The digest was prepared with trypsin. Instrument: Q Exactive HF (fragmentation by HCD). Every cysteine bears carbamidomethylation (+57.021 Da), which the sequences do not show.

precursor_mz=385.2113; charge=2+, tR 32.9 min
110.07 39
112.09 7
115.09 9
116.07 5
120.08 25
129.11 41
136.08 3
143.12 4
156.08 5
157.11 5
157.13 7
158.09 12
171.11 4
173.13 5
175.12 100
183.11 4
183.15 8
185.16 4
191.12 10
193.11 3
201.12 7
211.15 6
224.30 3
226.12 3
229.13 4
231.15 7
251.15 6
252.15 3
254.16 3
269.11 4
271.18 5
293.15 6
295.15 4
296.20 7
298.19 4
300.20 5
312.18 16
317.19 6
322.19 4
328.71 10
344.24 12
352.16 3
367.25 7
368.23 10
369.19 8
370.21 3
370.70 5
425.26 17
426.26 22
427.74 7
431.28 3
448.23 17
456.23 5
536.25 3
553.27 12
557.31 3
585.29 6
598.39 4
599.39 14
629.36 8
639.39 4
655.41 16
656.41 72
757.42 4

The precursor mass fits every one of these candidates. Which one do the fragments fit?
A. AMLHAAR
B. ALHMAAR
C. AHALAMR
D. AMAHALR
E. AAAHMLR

(B)
Looking at matched b and y ions, we get 2 for A, 6 for B, 1 for C, 1 for D and 1 for E.

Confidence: 0.85
Fragment ions: [(175.12, "y1 +R"), (317.19, "y3 +AA"), (448.23, "y4 +M"), (585.29, "y5 +H"), (293.15, "y5++"), (322.19, "b3 +ALH"), (157.11, "y1-H2O"), (158.09, "y1-NH3"), (229.13, "y2-NH3"), (157.13, "a2"), (110.07, "H immonium"), (112.09, "R-NH3 immonium")]